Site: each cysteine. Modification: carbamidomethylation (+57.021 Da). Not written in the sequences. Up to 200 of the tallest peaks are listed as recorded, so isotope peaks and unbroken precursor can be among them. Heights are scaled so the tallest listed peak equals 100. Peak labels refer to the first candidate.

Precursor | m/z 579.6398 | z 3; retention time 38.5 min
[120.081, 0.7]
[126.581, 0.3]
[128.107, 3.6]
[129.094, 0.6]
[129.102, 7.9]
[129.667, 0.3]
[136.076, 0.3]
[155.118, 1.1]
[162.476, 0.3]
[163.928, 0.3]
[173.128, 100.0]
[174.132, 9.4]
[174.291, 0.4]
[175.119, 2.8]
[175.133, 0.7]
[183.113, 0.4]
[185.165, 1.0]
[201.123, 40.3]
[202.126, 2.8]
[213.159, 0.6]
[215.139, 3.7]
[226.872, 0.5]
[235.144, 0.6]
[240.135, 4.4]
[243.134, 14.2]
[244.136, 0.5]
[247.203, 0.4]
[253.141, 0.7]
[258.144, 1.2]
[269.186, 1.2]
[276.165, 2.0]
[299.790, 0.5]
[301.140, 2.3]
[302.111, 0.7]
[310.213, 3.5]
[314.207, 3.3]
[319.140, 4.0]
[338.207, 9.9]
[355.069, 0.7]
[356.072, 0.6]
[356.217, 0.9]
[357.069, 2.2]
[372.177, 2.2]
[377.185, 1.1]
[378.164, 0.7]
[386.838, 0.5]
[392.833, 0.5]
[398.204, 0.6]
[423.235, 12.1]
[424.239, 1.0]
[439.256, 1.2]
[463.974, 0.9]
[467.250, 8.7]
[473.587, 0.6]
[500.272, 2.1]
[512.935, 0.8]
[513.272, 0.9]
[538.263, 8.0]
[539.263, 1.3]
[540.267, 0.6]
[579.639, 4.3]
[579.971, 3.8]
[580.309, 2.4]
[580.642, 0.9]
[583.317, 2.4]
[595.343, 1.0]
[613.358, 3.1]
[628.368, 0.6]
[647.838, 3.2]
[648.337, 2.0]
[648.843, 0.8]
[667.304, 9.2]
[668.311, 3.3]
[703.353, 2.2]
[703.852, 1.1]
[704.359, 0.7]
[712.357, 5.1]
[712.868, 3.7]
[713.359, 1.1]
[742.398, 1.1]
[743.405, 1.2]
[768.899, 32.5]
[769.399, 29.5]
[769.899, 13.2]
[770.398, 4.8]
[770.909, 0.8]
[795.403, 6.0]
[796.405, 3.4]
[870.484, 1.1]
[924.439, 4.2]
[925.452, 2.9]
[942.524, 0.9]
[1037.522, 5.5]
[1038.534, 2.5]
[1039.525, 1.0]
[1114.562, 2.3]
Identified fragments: 120.08: F immonium | 173.13: a(2) | 174.13: a(2) M+1 | 175.12: y(1) | 183.11: b(2)-H2O | 185.17: int VL-CO | 201.12: b(2) | 202.13: b(2) M+1 | 213.16: int VL | 215.14: int LE-CO | 240.14: int EK-H2O | 243.13: int LE | 244.14: int LE M+1 | 258.14: int EK | 276.17: y(2) | 314.21: b(3) | 372.18: int LEE | 398.20: y(6)(2+) | 423.24: y(3) | 424.24: y(3) M+1 | 500.27: int LEEK | 512.94: y(12)(3+) | 513.27: y(12)(3+) M+1 | 538.26: y(4) | 539.26: y(4) M+1 | 540.27: y(4) M+2 | 579.64: precursor(3+) | 579.97: precursor(3+) M+1 | 580.31: precursor(3+) M+2 | 580.64: precursor(3+) M+3 | 583.32: y(9)(2+) | 647.84: y(10)(2+) | 648.34: y(10)(2+) M+1 | 648.84: y(10)(2+) M+2 | 667.30: y(5) | 668.31: y(5) M+1 | 703.35: y(11)-H2O(2+) | 703.85: y(11)-H2O(2+) M+1 | 704.36: y(11)-H2O(2+) M+2 | 712.36: y(11)(2+) | 768.90: y(12)(2+) | 769.40: y(12)(2+) M+1 | 769.90: y(12)(2+) M+2 | 770.40: y(12)(2+) M+3 | 795.40: y(6) | 796.41: y(6) M+1 | 924.44: y(7) | 942.52: b(8) | 1037.52: y(8) | 1038.53: y(8) M+1
First choice: TVLEEKLEKEDFTR (prob. 0.99)
Modified residues: none
Molecular formula: C76H125N19O27
Precursor mass error: -1.0 ppm
Explained intensity: 82%
Cleavages seen: 12 of 13
Protein match: Interferon beta (IFNB1, P01574)
Residues: 121-134
Protein's organism: Homo sapiens
Precursor neutral mass: 1735.898 Da
Order not shown by the fragments: T1-V2

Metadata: Sample species: Homo sapiens. The digest was prepared with trypsin. These are HCD spectra.